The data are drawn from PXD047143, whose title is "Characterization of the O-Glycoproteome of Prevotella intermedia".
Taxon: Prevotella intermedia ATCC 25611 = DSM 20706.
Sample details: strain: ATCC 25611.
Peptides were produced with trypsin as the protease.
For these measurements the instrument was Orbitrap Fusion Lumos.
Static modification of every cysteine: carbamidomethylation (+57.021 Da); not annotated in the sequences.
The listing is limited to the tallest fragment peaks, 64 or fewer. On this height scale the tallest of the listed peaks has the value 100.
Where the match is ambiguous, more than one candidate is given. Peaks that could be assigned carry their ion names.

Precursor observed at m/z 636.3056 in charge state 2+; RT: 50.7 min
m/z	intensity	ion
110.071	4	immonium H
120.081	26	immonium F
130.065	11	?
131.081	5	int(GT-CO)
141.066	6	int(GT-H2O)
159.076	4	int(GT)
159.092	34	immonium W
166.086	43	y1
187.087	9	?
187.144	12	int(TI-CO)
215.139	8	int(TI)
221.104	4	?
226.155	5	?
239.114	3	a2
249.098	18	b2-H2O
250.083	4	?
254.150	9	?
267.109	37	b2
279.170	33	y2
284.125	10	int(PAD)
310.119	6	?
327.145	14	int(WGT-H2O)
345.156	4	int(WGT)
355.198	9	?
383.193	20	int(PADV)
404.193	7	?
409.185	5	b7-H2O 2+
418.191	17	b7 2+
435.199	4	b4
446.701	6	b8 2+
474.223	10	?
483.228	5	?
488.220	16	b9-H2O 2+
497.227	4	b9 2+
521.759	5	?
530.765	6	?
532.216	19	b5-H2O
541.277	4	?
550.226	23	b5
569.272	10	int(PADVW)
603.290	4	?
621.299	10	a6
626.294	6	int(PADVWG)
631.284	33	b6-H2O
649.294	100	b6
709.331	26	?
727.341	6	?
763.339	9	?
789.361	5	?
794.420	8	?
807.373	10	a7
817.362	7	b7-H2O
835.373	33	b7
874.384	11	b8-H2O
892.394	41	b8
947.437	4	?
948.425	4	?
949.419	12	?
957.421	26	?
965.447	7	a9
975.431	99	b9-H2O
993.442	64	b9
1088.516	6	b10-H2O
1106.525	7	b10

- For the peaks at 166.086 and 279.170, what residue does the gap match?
  The step is 113.084; leucine or isoleucine (L/I) has residue mass 113.084 and matches it.

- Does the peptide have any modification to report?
  No.

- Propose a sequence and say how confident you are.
  * EHPADVWGTIF | confident, 99%

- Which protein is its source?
  MotA/TolQ/ExbB proton channel family protein (CLI71_07610, A0A0H5B5E1), residues 55 to 65 (other genes whose proteins hold it: 1).

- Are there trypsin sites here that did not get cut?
  None were missed.

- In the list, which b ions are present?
  b2, b4, b5, b6, b7, b8, b9 and b10.